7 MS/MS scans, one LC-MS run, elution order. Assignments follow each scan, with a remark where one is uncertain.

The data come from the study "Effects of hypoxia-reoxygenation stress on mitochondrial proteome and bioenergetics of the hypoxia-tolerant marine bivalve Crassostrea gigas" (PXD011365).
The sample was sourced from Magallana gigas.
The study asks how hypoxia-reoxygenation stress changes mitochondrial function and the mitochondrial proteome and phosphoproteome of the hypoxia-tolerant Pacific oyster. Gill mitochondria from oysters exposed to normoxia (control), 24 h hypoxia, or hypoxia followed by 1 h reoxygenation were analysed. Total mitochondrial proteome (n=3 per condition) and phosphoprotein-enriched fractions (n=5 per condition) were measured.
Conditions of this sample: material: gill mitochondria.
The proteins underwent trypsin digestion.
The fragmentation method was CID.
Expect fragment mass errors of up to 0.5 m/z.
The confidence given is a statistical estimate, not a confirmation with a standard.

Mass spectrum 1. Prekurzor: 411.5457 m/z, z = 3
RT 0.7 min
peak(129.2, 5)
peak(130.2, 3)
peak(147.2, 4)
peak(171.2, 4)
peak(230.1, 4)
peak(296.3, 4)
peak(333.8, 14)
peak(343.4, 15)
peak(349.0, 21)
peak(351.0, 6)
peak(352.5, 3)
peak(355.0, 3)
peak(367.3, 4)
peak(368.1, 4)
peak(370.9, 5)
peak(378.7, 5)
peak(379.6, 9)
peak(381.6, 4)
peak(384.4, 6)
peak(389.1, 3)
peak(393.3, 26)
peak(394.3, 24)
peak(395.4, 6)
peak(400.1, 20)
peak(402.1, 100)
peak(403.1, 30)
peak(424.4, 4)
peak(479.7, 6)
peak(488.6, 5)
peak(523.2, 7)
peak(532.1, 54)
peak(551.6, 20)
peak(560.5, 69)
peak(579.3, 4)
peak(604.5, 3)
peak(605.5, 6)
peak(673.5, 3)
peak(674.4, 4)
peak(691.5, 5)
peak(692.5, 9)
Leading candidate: LGSQNNSKQEK
Estimated confidence: fairly high, 85%
Other possibilities: something else (very low, 15%)
Peak annotations:
147.2 y1
171.2 b2
230.1 a3
349.0 y9-H2O^3
367.3 y6^2
424.4 y7^2
532.1 y9^2 or y4
551.6 y10-H2O^2
560.5 y10^2

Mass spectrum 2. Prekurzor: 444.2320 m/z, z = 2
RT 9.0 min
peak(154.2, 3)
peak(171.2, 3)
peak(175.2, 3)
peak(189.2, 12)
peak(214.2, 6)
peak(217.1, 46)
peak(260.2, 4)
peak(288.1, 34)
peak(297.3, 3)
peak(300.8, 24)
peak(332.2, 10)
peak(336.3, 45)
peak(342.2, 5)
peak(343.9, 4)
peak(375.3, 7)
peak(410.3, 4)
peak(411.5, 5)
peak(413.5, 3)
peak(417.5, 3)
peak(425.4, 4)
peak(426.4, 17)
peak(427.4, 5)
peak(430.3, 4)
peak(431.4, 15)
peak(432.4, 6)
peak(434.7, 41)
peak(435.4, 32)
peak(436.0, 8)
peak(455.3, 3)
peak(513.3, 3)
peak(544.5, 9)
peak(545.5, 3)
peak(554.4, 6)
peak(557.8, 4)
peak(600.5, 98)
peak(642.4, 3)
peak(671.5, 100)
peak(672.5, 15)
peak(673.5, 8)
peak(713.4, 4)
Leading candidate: SEAPQSIR
Estimated confidence: medium, 80%
Other possibilities: something else (very low, 20%)
Peak annotations:
175.2 y1
189.2 a2
217.1 b2
260.2 a3
288.1 b3 or y2
300.8 y5^2
336.3 y6^2
375.3 y3
435.4 prec-H2O^2
513.3 b5
600.5 y5
671.5 y6
672.5 y6 isotope
713.4 b7

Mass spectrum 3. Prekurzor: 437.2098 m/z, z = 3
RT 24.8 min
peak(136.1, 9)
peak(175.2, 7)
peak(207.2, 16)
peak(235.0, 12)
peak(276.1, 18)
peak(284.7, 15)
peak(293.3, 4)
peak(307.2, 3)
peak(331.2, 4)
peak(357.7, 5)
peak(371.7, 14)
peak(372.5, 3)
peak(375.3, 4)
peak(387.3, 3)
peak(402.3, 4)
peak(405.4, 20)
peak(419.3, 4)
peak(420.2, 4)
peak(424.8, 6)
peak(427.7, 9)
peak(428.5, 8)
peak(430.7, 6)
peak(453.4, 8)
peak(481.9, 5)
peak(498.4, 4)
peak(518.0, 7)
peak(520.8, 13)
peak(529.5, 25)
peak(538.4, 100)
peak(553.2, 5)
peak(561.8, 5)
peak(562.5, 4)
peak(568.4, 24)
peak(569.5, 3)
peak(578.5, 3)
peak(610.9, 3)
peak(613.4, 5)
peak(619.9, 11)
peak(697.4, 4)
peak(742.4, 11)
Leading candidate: ASIAAGPEYM[+15.9949]QR
Estimated confidence: very low, 35%
Other possibilities: something else (medium, 65%)
Peak annotations:
136.1 imm(Y)
175.2 y1
284.7 b7^2
307.2 y4^2
371.7 y5^2
420.2 y6^2
568.4 b7 or b11^2
613.4 y4
619.9 y11^2
697.4 b8
742.4 y5

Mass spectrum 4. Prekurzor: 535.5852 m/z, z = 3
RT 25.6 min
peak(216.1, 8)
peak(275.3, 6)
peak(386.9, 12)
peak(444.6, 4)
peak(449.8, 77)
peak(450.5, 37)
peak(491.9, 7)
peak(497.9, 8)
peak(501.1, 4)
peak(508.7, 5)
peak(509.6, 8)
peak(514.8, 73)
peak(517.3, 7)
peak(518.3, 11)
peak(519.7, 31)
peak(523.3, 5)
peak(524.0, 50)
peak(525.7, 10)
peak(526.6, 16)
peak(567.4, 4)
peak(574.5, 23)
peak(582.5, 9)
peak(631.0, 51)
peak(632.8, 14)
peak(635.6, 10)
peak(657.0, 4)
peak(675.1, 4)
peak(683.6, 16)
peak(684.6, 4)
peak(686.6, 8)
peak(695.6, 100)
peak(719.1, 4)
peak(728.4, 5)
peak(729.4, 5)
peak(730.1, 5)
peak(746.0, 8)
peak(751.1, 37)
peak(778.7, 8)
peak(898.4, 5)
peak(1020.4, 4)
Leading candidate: NTELSNSYEYEKK
Estimated confidence: fairly high, 95%
Peak annotations:
216.1 b2
275.3 y2
497.9 y12^3
517.3 a5
519.7 b9^2
567.4 y4
574.5 y9^2
631.0 y10^2
657.0 b11-H2O^2
686.6 y11-H2O^2
695.6 y11^2
728.4 b7-H2O
730.1 b12^2
746.0 y12^2
1020.4 b9-H2O

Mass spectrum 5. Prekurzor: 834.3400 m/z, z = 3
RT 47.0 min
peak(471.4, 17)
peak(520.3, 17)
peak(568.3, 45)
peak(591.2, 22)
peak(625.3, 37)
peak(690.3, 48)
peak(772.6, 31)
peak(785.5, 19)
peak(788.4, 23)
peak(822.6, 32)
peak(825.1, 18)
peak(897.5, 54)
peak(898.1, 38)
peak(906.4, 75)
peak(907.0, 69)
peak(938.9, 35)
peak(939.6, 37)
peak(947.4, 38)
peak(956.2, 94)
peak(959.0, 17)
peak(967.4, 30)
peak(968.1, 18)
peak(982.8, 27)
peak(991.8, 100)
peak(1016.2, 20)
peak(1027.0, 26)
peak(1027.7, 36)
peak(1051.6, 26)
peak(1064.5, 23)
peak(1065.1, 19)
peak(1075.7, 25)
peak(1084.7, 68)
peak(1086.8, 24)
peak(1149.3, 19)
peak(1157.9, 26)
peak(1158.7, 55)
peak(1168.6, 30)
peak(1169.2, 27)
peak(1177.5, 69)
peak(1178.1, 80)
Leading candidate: unidentified

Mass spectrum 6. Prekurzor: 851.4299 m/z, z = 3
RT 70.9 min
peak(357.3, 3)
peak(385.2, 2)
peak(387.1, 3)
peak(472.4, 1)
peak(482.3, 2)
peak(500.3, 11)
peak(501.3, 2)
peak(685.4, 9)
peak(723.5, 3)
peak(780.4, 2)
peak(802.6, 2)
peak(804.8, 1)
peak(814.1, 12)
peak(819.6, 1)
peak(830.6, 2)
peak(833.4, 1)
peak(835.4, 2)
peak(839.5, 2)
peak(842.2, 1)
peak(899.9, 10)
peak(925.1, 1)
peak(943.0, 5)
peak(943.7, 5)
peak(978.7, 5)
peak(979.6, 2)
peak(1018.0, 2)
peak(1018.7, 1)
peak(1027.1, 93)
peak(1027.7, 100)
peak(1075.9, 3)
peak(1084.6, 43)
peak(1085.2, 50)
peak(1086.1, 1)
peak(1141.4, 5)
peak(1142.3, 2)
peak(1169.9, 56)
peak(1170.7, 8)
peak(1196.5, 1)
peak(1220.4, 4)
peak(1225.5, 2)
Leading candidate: ITGLDPASPLFEDTEFGISKESAK
Estimated confidence: fairly high, 90%
Peak annotations:
357.3 a4
482.3 b5-H2O
500.3 b5
501.3 b5 isotope
685.4 y19^3
723.5 y20^3
780.4 y22^3
814.1 y23^3
899.9 y16^2
943.0 y17^2
978.7 y18^2
1027.1 y19^2
1084.6 y20^2
1141.4 y21^2
1169.9 y22^2
1220.4 y23^2

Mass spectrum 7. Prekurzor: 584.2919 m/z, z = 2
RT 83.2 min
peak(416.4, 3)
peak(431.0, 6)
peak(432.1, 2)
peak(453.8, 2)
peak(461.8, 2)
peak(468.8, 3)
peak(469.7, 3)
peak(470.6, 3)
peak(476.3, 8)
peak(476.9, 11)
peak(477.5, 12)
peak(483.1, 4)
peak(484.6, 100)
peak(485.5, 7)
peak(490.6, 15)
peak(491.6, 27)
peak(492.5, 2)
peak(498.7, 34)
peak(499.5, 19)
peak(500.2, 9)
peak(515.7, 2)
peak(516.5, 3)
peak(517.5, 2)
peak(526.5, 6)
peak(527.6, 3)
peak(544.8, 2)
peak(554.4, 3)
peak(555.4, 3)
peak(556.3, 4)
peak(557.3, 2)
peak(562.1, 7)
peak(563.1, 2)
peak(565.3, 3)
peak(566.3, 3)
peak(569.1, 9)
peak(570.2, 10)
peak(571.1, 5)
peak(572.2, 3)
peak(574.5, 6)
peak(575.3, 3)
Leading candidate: no reliable match